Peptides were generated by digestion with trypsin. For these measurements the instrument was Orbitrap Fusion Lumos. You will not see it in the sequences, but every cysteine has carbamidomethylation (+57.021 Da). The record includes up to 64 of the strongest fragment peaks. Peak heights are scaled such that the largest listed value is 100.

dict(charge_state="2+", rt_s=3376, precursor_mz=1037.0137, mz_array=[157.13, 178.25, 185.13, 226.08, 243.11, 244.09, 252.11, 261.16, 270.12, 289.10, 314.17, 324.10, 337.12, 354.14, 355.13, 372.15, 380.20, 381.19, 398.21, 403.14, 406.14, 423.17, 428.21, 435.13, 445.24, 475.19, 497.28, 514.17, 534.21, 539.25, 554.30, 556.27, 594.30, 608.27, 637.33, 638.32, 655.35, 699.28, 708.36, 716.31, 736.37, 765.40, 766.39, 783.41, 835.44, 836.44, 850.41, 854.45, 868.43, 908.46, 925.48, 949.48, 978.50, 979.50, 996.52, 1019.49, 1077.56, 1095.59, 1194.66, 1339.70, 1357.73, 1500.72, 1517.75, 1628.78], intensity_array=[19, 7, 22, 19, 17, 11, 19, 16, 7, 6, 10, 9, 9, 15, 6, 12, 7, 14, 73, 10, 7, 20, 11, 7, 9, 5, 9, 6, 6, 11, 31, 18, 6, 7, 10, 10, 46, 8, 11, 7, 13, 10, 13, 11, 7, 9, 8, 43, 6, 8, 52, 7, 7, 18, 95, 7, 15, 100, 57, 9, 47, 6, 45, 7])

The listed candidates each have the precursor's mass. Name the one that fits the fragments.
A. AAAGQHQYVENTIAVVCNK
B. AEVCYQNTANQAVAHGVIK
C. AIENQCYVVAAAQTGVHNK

C fits best. Matches (b and y ions) = 1 for A, 0 for B and 18 for C.

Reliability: high
Peak labels: y2 +NK = 261.16, y3 +H = 398.21, y4 +V = 497.28, y5 +G = 554.30, y6 +T = 655.35, y7 +Q = 783.41, y8 +A = 854.45, y9 +A = 925.48, y10 +A = 996.52, y11 +V = 1095.59, y12 +V = 1194.66, y13 +Y = 1357.73, y14 +C = 1517.75, b2 +AI = 185.13, b3 +E = 314.17, b4 +N = 428.21, b5 +Q = 556.27, b6 +C = 716.31, y3-H2O = 380.20, y3-NH3 = 381.19, y6-NH3 = 638.32, y7-H2O = 765.40, y7-NH3 = 766.39, y8-H2O = 836.44, y9-NH3 = 908.46, y10-NH3 = 979.50, y14-NH3 = 1500.72, y15-NH3 = 1628.78, b5-NH3 = 539.25, b6-NH3 = 699.28, int. EN-H2O = 226.08, int. NQ = 243.11, int. EN = 244.09, int. HN = 252.11, int. QC = 289.10, int. CY = 324.10, int. ENQ-H2O = 354.14, int. ENQ = 372.15, int. NQC = 403.14, int. CYV = 423.17